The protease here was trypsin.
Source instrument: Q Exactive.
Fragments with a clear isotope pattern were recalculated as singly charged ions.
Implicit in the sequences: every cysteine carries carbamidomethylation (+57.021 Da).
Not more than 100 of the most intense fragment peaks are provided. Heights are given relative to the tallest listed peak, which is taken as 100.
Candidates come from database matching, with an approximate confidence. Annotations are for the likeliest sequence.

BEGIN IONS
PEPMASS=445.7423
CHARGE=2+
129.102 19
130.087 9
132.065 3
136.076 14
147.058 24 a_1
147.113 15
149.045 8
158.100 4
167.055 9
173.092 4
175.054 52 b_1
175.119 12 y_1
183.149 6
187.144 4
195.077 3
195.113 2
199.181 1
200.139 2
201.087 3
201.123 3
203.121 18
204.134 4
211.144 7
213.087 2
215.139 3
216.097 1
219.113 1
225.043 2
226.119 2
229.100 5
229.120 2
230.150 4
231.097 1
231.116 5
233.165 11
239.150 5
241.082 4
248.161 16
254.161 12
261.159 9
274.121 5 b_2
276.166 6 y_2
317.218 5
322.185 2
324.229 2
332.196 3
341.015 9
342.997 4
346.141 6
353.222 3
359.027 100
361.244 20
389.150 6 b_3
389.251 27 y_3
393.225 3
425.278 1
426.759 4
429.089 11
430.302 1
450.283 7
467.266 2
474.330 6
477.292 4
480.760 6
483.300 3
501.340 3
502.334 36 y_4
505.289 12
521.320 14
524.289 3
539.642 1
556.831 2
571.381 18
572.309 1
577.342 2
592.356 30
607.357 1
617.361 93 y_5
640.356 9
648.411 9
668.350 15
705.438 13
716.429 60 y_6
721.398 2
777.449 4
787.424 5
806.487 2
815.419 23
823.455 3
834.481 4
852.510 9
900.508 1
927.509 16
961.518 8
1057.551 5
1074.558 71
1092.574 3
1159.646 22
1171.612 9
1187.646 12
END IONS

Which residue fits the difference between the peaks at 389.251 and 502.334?
Gap 113.083: leucine or isoleucine (L/I), residue mass 113.084.

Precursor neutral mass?
The m/z less the proton mass (1.00728), all multiplied by 2, is 889.470 Da.

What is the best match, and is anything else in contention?
[Carbamyl]-MVDIITR
Chance of being right: 90%

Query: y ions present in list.
y1, y2, y3, y4, y5 and y6.